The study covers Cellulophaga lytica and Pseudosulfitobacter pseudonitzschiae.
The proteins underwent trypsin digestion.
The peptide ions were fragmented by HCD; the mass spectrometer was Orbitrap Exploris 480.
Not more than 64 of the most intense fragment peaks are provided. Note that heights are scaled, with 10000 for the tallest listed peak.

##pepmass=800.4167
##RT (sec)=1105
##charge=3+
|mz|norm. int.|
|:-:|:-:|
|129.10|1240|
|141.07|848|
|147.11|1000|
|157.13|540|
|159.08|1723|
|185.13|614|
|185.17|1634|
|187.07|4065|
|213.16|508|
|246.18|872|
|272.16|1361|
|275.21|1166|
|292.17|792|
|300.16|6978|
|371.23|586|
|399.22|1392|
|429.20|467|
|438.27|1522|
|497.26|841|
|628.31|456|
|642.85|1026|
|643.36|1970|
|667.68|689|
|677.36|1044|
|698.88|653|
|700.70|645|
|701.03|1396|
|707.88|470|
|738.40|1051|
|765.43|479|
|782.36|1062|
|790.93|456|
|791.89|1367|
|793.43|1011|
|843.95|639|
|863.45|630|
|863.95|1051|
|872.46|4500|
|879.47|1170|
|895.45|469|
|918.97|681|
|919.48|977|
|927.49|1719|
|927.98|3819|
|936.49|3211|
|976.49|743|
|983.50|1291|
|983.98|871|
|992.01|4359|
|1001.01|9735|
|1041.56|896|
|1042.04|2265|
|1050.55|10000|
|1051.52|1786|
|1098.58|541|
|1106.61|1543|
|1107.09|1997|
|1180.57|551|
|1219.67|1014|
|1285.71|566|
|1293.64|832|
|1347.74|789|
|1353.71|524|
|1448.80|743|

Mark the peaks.
147.11: y1
275.21: y2
438.27: y3
765.43: y6
879.47: y7
497.26: y8++
1106.61: y9
1219.67: y10
1347.74: y11
1448.80: y12
793.43: y13++
843.95: y14++
872.46: y15++
936.49: y16++
1001.01: y17++
1050.55: y18++
700.70: y18+++
1107.09: y19++
738.40: y19+++
187.07: b2
300.16: b3
399.22: b4
1180.57: b11
1293.64: b12
129.10: y1-H2O
976.49: y8-NH3
863.45: y15-H2O++
863.95: y15-NH3++
927.49: y16-H2O++
927.98: y16-NH3++
992.01: y17-H2O++
1042.04: y18-NH3++
1098.58: y19-NH3++
159.08: a2
272.16: a3
371.23: a4
185.17: int. IV-CO
213.16: int. IV
292.17: int. YK
701.03: y18+++ isotope

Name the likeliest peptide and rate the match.
GEIVEQGTHTQLINNNNVYKK 99%